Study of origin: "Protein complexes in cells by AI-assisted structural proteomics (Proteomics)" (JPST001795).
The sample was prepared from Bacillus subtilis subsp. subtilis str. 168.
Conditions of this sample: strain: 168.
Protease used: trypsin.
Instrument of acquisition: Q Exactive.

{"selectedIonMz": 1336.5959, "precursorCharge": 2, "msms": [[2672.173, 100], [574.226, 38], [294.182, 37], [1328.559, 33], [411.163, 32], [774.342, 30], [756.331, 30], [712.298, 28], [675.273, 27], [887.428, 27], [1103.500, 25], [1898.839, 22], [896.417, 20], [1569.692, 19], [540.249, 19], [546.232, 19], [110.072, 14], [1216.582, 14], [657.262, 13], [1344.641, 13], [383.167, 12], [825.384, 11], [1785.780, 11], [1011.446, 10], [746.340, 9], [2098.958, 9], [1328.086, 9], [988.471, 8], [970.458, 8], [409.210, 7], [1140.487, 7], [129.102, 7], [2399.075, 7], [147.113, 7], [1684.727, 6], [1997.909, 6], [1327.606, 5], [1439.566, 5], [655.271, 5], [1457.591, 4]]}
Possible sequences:
1. SGEHYTVLTDIQGMEDALGDMDFK | confident
Elemental formula: C114H174N28O42S2
Calculated monoisotopic mass: 2671.1782 Da
Precursor error: -0.4 ppm
Matched intensity: 98%
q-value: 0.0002
Source protein: Polyribonucleotide nucleotidyltransferase (pnp, P50849)
Precursor neutral mass: 2671.177 Da
Residues the ladder does not order: S1-E3, G13-M14
Assignments: 2672.173 is precursor; 574.226 is b5; 294.182 is y2; 1328.559 is y12; 411.163 is b4; 774.342 is b7; 756.331 is b7-H2O; 712.298 is y6; 675.273 is b6; 887.428 is b8; 1103.500 is b10; 1898.839 is y17; 896.417 is y8; 1569.692 is y14; 540.249 is y4; 546.232 is a5; 110.072 is H immonium; 1216.582 is b11; 657.262 is b6-H2O; 1344.641 is b12; 383.167 is a4; 825.384 is y7; 1785.780 is y16; 1011.446 is y9; 2098.958 is y19; 1328.086 is precursor-NH3^2; 988.471 is b9; 970.458 is b9-H2O; 409.210 is y3; 1140.487 is y10; 129.102 is y1-H2O; 2399.075 is y21; 147.113 is y1; 1684.727 is y15; 1997.909 is y18; 1327.606 is precursor-H2O^2; 1439.566 is y13-NH3; 655.271 is y5